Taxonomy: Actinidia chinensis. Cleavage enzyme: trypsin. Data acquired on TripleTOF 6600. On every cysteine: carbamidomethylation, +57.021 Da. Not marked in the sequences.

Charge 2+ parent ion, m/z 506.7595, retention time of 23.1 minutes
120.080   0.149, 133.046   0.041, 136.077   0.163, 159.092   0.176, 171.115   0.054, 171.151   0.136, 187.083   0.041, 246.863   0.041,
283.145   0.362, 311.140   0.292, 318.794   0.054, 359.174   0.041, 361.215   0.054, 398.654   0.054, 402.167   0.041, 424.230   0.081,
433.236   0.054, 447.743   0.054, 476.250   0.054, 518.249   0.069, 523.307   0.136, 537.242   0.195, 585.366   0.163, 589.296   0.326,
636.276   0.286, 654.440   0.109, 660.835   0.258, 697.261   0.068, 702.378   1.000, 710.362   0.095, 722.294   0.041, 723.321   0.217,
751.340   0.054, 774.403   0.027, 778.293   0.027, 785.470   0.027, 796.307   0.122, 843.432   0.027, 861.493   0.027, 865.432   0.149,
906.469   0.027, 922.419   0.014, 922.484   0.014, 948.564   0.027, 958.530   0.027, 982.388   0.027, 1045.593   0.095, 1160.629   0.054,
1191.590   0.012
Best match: FYLANQEK
Probability: 95%
Modifications: none; Mass error: +1.9 ppm; Precursor neutral mass: 1011.504 Da
Interpreted peaks:
mz,ion
120.08,F immonium
136.08,Y immonium
283.15,a2
311.14,b2
424.23,b3
518.25,y4
589.30,y5
702.38,y6
865.43,y7